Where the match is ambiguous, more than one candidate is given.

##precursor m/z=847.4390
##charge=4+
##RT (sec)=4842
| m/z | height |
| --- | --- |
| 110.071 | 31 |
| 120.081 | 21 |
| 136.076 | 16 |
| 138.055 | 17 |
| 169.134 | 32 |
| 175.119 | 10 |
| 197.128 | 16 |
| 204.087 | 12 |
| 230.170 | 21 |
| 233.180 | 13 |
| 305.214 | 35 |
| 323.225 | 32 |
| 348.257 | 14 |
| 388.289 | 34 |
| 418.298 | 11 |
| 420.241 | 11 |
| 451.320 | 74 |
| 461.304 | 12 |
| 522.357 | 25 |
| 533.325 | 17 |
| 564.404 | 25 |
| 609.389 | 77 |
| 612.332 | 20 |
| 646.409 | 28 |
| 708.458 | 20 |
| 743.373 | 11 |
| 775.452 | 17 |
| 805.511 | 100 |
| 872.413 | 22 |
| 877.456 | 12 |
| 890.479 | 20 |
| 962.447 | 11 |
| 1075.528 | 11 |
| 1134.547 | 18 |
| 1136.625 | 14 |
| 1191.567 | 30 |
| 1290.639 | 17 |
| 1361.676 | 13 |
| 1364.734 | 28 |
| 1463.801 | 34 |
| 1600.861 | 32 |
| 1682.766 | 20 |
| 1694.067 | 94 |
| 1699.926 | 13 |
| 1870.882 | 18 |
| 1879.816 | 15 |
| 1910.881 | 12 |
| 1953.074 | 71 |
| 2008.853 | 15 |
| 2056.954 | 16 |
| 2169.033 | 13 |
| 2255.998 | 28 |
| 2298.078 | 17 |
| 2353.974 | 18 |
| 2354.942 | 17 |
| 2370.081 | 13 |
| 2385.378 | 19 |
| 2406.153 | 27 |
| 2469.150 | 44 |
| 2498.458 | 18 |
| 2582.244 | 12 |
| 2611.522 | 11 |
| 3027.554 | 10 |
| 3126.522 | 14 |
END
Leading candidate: [+304.2071]-DIIEDEDGIAMPHQWLEGN[+0.9840]LPVSAK[+304.2071], fairly confident; alternatively [+304.2071]-DIIEDEDGIAMPHQ[+0.9840]WLEGNLPVSAK[+304.2071], doubtful
Positional isomers that this scan does not fully resolve.
PTMs: a TMTpro tag on the N-terminus, deamidation on N19 and a TMTpro tag on K25 | Calculated monoisotopic mass: 3385.7361 Da | Precursor error: -2.7 ppm
Ion assignments for the first candidate:
451.320	y1
522.357	y2
609.389	y3
708.458	y4
805.511	y5
420.241	b1
533.325	b2
646.409	b3
775.452	b4
890.479	b5
1134.547	b7
1191.567	b8
2469.150	b19
2582.244	b20
1075.528	b16-H2O^2
110.071	imm H
305.214	cleaved tag

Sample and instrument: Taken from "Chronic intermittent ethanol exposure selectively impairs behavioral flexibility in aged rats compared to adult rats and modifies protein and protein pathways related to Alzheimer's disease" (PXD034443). The biological source of the sample is Rattus norvegicus. The sample: material: hippocampus; time: aged (70 weeks old at start); tmt mix: ethanol gavage and water gavage rats; fraction: 18. The proteins underwent trypsin digestion. The spectra were recorded on Q Exactive HF.